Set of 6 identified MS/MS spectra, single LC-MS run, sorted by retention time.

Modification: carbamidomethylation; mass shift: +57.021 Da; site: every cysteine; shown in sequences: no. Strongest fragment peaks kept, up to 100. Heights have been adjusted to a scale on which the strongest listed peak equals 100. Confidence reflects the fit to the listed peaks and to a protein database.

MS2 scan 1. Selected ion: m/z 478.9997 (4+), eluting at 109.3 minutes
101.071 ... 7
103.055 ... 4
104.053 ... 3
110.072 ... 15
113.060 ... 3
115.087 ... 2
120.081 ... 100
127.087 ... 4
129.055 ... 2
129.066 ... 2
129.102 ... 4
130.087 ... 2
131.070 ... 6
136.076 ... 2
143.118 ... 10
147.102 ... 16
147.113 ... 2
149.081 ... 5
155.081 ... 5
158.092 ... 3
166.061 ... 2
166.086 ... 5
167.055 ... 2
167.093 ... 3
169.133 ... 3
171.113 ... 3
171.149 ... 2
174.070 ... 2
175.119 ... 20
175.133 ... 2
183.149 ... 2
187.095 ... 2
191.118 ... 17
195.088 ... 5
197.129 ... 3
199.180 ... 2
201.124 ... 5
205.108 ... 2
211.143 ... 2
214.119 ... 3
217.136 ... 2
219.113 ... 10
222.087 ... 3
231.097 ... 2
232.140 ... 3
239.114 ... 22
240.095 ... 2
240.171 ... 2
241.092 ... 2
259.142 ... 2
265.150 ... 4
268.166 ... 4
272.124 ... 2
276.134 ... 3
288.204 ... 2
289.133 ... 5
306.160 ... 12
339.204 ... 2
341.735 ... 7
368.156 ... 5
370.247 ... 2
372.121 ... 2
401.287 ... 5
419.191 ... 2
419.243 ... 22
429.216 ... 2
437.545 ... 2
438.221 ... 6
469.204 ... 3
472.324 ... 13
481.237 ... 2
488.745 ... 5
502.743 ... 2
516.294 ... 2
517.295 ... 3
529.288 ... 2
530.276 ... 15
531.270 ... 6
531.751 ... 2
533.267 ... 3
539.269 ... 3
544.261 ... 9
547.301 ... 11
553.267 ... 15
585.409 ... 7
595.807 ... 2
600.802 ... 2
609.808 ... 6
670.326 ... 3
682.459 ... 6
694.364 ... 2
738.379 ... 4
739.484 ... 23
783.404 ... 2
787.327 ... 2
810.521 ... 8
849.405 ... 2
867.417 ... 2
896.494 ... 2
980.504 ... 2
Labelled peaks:
y1+ 175.12
y2+ 306.16
y3+ 419.24
y4+ 547.30
y5+ 694.36
b2+ 239.11
b3+ 368.16
b4+ 469.20
b7+ 738.38
b8++ 438.22
b9++ 488.75
b10++ 553.27
b11++ 609.81
y1-NH3+ 158.09
y2-NH3+ 289.13
y4-H2O+ 529.29
y4-NH3+ 530.28
b8-H2O++ 429.22
b10-H2O++ 544.26
b11-H2O++ 600.80
internal GI-CO 143.12
internal GI 171.11
internal TV 201.12
internal ET 231.10
internal FQ 276.13
internal IHTE 481.24
imm Q 101.07
imm M 104.05
imm H 110.07
imm F 120.08
Leading candidate: THETVGIHTELFQLMR isolated at M+1 (secure)
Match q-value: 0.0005

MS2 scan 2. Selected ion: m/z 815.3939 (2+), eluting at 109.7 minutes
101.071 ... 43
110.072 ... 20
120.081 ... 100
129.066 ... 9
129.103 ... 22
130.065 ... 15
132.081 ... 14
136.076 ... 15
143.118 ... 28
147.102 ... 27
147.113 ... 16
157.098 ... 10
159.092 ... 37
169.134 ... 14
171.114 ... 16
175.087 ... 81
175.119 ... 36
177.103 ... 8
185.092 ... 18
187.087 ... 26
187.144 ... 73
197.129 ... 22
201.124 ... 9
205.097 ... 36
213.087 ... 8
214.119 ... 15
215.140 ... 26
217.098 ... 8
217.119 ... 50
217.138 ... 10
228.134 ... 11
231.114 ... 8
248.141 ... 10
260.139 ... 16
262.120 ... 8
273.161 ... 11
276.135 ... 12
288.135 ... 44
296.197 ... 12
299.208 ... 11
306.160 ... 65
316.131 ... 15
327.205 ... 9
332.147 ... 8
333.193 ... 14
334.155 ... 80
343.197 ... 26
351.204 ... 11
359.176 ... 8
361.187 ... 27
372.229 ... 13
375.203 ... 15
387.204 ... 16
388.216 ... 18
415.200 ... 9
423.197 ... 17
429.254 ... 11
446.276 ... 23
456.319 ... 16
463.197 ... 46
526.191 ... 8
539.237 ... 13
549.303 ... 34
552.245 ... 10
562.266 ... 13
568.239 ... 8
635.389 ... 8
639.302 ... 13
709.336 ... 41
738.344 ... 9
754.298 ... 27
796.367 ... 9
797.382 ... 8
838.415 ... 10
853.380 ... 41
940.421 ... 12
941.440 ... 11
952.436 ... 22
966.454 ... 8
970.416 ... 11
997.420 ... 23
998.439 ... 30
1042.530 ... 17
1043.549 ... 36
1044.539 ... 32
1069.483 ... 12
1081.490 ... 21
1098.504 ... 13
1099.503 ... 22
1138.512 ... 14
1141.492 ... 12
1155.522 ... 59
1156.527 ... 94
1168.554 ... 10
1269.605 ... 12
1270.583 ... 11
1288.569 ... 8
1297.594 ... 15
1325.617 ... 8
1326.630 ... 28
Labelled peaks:
y1+ 175.12
y4+ 539.24
y6+ 709.34
y7+ 796.37
y9+ 940.42
y11+ 1098.50
y12+ 1155.52
y14+ 1325.62
b2+ 205.10
b4+ 361.19
y11-NH3+ 1081.49
y12-NH3+ 1138.51
b2-H2O+ 187.09
a2+ 177.10
a4+ 333.19
imm F 120.08
y11+ M+1 1099.50
y12+ M+1 1156.53
y14+ M+1 1326.63
Leading candidate: FGVGIGTGSGSGLGFCR isolated at M+1 (probable)
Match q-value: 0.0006

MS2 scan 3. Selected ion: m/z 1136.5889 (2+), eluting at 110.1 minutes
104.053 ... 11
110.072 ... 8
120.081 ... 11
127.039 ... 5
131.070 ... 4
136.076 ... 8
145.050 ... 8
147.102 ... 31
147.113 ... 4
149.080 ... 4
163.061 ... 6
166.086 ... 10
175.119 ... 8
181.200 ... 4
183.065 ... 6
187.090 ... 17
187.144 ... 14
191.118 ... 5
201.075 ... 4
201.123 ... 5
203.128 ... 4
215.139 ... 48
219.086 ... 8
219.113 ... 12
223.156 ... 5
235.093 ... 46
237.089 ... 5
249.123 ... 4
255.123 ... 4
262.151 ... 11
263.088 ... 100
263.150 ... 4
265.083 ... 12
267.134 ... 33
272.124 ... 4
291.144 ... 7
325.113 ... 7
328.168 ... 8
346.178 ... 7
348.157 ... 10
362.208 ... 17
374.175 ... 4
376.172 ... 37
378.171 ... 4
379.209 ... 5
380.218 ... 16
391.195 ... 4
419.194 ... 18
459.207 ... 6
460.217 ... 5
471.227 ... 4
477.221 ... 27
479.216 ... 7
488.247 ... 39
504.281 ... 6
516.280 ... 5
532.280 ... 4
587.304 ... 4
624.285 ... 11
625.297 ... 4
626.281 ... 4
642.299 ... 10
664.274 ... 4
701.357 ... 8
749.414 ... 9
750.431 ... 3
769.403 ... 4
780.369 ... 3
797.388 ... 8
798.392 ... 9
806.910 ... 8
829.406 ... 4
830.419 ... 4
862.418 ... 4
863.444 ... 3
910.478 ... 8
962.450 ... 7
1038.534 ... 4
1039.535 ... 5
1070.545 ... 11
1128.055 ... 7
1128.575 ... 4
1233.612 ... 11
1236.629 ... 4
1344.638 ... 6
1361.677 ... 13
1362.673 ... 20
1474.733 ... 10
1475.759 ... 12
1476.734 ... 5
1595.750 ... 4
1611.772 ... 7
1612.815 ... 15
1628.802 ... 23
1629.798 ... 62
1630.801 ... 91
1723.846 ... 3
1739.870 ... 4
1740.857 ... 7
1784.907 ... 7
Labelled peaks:
y1+ 175.12
y2+ 262.15
y3+ 391.20
y4+ 488.25
y5+ 587.30
y6+ 701.36
y7+ 829.41
y9+ 1070.55
y10+ 1233.61
y11+ 1362.67
y12+ 1475.76
y13+ 1612.82
y13++ 806.91
y14+ 1740.86
b2+ 219.11
b3+ 348.16
b4+ 419.19
b5+ 532.28
b7+ 797.39
b8+ 910.48
b9+ 1039.54
b15+ 1784.91
y4-NH3+ 471.23
y11-H2O+ 1344.64
y13-NH3+ 1595.75
y13-NH3++ 798.39
y14-NH3+ 1723.85
y14-NH3++ 862.42
b7-NH3+ 780.37
a2+ 191.12
a5+ 504.28
a7+ 769.40
precursor-NH3++ 1128.06
internal AEA 272.12
internal IQH 379.21
imm H 110.07
imm F 120.08
imm Y 136.08
Leading candidate: FAEAIQHLQ(deam)YQLQNVPESR (probable)

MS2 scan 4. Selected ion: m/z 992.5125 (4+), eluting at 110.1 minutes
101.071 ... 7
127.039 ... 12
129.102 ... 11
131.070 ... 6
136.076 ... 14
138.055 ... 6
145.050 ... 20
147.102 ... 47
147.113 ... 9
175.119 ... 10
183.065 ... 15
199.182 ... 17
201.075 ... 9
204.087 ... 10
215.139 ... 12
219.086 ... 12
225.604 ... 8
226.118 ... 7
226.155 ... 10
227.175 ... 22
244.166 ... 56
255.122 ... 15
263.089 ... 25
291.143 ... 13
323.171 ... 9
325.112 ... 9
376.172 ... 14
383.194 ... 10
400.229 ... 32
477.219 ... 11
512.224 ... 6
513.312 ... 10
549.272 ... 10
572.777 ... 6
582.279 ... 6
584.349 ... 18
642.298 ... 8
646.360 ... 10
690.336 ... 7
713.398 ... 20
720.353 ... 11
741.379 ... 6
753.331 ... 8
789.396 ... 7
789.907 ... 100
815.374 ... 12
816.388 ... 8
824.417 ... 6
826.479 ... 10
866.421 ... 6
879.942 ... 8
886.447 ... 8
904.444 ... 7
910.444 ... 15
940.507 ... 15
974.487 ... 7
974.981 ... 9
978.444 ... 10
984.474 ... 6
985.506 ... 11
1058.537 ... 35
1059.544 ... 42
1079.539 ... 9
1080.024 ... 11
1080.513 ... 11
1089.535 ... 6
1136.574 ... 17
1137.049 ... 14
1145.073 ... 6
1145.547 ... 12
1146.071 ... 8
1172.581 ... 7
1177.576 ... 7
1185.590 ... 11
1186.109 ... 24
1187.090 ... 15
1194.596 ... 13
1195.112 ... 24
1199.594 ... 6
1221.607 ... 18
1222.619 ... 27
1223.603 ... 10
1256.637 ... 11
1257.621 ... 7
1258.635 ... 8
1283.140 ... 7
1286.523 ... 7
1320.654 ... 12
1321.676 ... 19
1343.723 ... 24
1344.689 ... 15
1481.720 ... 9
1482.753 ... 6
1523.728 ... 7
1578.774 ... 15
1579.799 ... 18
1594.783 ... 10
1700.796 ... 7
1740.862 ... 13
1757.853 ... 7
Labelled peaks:
y1+ 175.12
y4+ 400.23
y5+ 513.31
y6+ 584.35
y7+ 713.40
y8+ 826.48
y9+ 940.51
y12+ 1256.64
y14++ 741.38
y15+ 1578.77
y15++ 789.91
b20++ 984.47
b23++ 1145.07
b24++ 1194.60
b12-NH3+ 1145.55
b12-H2O++ 572.78
b13-H2O+ 1257.62
b13-NH3+ 1258.64
b15-H2O+ 1482.75
b22-H2O++ 1079.54
b22-NH3++ 1080.02
b23-NH3++ 1136.57
b24-H2O++ 1185.59
b24-NH3++ 1186.11
b26-NH3++ 1283.14
a1+ 101.07
internal PAG 226.12
internal PPQ 323.17
Leading candidate: QQDAAAHLAAANIQPVSHGSHALVPPQGCVNLEALPAGR isolated at M+1 (probable)
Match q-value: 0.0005

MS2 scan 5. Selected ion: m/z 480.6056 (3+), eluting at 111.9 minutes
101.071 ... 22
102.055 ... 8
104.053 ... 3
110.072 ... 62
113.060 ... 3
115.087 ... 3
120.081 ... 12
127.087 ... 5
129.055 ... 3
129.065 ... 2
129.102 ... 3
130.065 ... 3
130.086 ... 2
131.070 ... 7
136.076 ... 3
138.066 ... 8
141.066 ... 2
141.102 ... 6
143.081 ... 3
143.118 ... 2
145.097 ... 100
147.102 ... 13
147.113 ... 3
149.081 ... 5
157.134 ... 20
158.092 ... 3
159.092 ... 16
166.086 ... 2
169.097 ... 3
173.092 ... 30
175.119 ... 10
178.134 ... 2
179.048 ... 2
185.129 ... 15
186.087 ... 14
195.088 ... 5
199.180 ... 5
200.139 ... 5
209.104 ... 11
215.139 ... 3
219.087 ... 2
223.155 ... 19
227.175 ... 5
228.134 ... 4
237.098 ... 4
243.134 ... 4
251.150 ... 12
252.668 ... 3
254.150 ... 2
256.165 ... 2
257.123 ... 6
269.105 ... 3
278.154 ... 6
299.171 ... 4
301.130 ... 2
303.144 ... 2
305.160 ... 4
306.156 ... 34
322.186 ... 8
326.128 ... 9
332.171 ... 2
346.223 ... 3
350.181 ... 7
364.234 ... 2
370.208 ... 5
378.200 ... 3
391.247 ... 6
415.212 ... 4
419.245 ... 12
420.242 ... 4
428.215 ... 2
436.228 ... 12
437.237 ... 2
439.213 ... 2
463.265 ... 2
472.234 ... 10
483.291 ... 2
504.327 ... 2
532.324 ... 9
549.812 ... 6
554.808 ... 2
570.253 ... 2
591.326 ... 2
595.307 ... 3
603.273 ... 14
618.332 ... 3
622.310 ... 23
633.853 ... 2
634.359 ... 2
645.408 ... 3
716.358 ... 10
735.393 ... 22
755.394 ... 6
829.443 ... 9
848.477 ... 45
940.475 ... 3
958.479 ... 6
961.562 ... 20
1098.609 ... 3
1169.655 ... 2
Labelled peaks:
y1+ 175.12
y2+ 322.19
y3+ 436.23
y4+ 622.31
y5+ 735.39
y6+ 848.48
y7+ 961.56
y8+ 1098.61
y8++ 549.81
y9+ 1169.66
y10++ 633.85
b2+ 173.09
b6+ 591.33
y1-NH3+ 158.09
y2-NH3+ 305.16
y4-NH3++ 303.14
a2+ 145.10
internal AP-CO 141.10
internal AP 169.10
internal IL-CO 199.18
internal AH 209.10
internal HI-CO 223.16
internal IL 227.18
internal HI 251.15
internal WN 301.13
internal PAH 306.16
internal HIL 364.23
internal PAHIL 532.32
internal PAHILL 645.41
imm H 110.07
imm F 120.08
imm W 159.09
y10++ M+1 634.36
Leading candidate: TAPAHILLWNFR isolated at M+1 (secure)
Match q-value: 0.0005

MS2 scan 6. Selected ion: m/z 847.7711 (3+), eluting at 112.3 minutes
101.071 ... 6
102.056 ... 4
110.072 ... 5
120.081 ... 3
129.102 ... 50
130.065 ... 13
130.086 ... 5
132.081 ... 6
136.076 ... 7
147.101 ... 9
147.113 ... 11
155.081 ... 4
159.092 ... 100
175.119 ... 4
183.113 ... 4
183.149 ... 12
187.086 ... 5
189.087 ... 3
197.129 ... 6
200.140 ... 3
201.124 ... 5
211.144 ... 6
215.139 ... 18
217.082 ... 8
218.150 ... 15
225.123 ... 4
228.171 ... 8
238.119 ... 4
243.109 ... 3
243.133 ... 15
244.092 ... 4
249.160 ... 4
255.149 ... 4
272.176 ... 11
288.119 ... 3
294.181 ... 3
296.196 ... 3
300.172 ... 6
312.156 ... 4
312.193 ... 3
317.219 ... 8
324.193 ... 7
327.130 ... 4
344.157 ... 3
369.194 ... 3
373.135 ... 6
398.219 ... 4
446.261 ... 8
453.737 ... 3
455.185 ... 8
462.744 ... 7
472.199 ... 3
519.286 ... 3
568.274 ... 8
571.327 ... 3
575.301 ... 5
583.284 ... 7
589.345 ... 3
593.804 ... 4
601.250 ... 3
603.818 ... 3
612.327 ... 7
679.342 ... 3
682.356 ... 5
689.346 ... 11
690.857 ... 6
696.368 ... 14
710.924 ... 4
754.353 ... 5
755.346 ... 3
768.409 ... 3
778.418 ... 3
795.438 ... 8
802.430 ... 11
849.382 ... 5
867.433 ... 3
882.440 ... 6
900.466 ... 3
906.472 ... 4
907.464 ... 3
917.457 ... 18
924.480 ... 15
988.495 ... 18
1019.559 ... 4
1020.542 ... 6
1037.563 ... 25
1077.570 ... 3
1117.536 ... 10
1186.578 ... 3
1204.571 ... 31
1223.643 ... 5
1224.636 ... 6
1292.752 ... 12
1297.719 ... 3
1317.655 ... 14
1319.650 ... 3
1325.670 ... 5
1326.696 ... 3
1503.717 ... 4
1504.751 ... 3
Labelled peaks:
y1+ 147.11
y2+ 218.15
y3+ 317.22
y4+ 446.26
y5+ 575.30
y6+ 689.35
y7+ 802.43
y8+ 917.46
y9+ 988.50
y10+ 1117.54
y11+ 1204.57
y12+ 1317.66
b2+ 243.13
b8+ 924.48
b8++ 462.74
b9+ 1037.56
b9++ 519.29
b10+ 1223.64
b10++ 612.33
y1-H2O+ 129.10
y1-NH3+ 130.09
y2-H2O+ 200.14
y2-NH3+ 201.12
b2-H2O+ 225.12
b3-H2O+ 324.19
b8-H2O+ 906.47
b8-H2O++ 453.74
b9-H2O+ 1019.56
b9-NH3+ 1020.54
b10-NH3++ 603.82
a1+ 102.06
a2+ 215.14
internal SE-CO 189.09
internal SE 217.08
internal VK 228.17
internal NQ 243.11
internal NE 244.09
internal LW-CO 272.18
internal SEA 288.12
internal LW 300.17
internal PDN 327.13
internal NEE 373.14
internal PDNQL 568.27
internal PDNQLW 754.35
imm Q 101.07
imm W 159.09
b10+ M+1 1224.64
Leading candidate: EIVKPDNQLWLSEADLNEEVAK isolated at M+1 (secure)
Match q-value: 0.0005

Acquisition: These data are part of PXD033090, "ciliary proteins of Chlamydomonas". organism=Chlamydomonas reinhardtii. Cilia isolated by pH shock deciliation and sucrose gradient; RIPA lysis, acetone precipitation, reduction/alkylation, trypsin digestion in SDC; nano-LC C18 (EASY-nLC1200) on Q Exactive HF-X, DDA top 20 HCD; label-free quantification. Experimental condition: strain: 21gr (CC-1690, mt+); genotype: wild type; material: cilia. enzyme=trypsin. Fragmentation mode: HCD.